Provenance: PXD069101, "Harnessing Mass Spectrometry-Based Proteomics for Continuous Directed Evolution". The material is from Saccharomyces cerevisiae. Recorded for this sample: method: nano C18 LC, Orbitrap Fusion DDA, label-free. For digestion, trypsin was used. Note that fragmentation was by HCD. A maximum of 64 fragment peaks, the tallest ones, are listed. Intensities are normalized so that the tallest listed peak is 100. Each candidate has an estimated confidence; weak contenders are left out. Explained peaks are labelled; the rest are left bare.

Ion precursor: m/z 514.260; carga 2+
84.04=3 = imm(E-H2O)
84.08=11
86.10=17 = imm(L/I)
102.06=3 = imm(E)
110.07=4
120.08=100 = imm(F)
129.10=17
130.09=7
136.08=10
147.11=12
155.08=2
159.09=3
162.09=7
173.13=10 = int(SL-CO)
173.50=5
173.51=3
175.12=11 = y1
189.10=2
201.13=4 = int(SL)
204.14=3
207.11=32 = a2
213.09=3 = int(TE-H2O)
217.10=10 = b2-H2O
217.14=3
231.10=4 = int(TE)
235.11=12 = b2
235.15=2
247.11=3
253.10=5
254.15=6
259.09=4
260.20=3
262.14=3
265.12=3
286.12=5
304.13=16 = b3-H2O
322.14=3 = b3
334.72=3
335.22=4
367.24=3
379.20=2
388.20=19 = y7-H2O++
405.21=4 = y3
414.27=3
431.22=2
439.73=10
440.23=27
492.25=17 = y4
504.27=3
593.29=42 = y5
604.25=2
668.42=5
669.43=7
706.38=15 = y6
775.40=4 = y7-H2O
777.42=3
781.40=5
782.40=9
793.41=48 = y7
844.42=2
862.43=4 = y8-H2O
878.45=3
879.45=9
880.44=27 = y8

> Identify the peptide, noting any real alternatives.
1. FSSLTSTER, probability 99%

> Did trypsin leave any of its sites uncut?
No.

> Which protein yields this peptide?
Autophagy-related protein 27 (ATG27, P46989), residues 36 to 44.